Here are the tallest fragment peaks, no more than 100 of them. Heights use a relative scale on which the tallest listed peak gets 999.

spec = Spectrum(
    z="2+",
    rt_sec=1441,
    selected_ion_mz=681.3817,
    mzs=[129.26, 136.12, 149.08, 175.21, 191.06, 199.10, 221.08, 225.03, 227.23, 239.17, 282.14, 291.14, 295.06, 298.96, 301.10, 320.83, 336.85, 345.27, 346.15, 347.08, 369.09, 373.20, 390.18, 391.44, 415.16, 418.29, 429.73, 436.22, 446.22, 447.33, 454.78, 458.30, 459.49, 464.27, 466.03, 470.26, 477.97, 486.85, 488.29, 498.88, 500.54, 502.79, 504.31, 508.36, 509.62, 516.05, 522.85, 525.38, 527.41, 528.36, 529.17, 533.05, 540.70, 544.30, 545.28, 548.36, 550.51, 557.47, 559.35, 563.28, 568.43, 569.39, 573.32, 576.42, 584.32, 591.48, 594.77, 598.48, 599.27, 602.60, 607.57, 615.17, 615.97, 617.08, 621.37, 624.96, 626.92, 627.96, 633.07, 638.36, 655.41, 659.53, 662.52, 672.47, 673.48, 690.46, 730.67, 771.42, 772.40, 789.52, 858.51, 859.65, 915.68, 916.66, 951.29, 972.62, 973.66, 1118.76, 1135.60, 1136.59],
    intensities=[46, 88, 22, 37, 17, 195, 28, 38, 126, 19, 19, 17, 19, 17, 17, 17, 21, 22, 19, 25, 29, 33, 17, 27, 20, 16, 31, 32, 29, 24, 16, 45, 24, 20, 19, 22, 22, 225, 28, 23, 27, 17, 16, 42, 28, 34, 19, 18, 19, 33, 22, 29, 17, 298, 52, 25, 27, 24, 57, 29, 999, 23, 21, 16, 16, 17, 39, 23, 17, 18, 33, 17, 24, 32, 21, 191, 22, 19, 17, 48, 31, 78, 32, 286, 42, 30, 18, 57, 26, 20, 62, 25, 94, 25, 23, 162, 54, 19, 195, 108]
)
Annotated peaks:
ion	m/z
y1	175.21
y5	544.30
y7	771.42
y8	858.51
y10	972.62
y10^2	486.85
y11	1135.60
y11^2	568.43
y12^2	624.96
b2	227.23
b7	690.46
y6-NH3	655.41
b6-H2O	573.32
a2	199.10
b9 or y9	915.68
imm(Y)	136.12
y5 13C	545.28
y7 13C	772.40
y8 13C	859.65
y10 13C	973.66
y11 13C	1136.59
Potential peptides:
  ILYGGSVKPSNAR 99%
Modified residues: none
Calculated mass: 1360.7463 Da
Error: +1.9 ppm
Explained intensity: 58%
Cleavages seen: 8 of 12
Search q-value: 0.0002
Taxon: Methylorubrum extorquens
Precursor neutral mass: 1360.749 Da

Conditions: Species: Methylorubrum extorquens PA1. Sample conditions: strain: PA1; material: bacterial cells. Protease: trypsin. Which instrument and fragmentation? Orbitrap Fusion and HCD. Fragments were measured at unit resolution, so match them within 0.5 m/z.